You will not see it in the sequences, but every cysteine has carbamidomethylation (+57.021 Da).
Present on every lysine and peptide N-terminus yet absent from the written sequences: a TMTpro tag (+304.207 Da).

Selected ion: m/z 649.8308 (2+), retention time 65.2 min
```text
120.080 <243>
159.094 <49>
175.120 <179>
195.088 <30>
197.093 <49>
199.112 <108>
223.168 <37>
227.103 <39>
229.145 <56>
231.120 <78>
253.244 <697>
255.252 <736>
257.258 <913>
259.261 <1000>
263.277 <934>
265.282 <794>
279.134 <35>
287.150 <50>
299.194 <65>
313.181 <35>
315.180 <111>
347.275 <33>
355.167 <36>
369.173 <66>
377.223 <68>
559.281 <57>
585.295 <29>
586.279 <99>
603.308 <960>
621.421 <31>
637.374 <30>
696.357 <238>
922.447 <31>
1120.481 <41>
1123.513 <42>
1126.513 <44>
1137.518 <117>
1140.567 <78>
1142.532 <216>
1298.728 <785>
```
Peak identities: 175.120 (y1), 603.308 (y5), 696.357 (b3), 922.447 (b5), 585.295 (y5-H2O), 586.279 (y5-NH3), 120.080 (imm(F))
Putative peptide: FEDPETTR
Estimated probability: 40%
Also possible: anything else 60%

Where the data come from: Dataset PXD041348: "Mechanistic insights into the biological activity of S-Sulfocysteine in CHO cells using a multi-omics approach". The sample was prepared from Cricetulus griseus. Cell pellets lysed in RIPA, reduced/alkylated, on-bead trypsin digestion (KingFisher), TMTpro 16plex labeling, mixed, high-pH reversed-phase fractionation; nanoLC on Aurora C18 column with timsTOF Pro in DDA-PASEF positive mode. Sample details: run type: fraction series; strain: CHO-K1 GS; material: cells; extract: tryptic peptides, high pH reversed-phase fraction; fraction: fraction 1. Digestion of the proteins employed trypsin. Instrument for these spectra: timsTOF Pro.